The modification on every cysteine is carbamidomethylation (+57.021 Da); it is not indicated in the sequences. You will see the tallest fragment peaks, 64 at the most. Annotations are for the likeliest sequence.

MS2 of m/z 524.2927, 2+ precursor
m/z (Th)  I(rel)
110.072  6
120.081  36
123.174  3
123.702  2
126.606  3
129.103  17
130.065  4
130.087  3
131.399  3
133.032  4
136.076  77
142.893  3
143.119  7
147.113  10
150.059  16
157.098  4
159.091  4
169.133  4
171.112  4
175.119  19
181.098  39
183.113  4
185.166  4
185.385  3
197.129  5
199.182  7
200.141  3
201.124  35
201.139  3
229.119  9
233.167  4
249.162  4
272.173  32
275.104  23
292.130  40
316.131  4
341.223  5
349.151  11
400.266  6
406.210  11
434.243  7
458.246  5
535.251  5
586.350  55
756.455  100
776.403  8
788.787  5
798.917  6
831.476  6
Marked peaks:
- y1 +R, 175.119
- y2 +P, 272.173
- y3 +K, 400.266
- y4 +W, 586.350
- y6 +GI, 756.455
- b2 +YQ, 292.130
- b3 +G, 349.151
- b6 +IWK, 776.403
- y7-NH3^2+, 434.243
- b2-NH3, 275.104
- int GI-CO, 143.119
- int GI, 171.112
- imm. Y, 136.076
- imm. W, 159.091
Best candidate: YQGIWKPR, probability 0.99
Mods: none; Molecular formula: C50H74N14O11; Error: +4.5 ppm; Matched intensity: 58%; Bonds covered: 6 of 7; From protein: Calnexin (CANX, P27824); Position in protein: 393-400; Protein's organism: Homo sapiens; Measured neutral mass: 1046.571 Da; Residues the ladder does not order: Y1-Q2

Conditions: Sample origin: Homo sapiens. Fragmentation = HCD.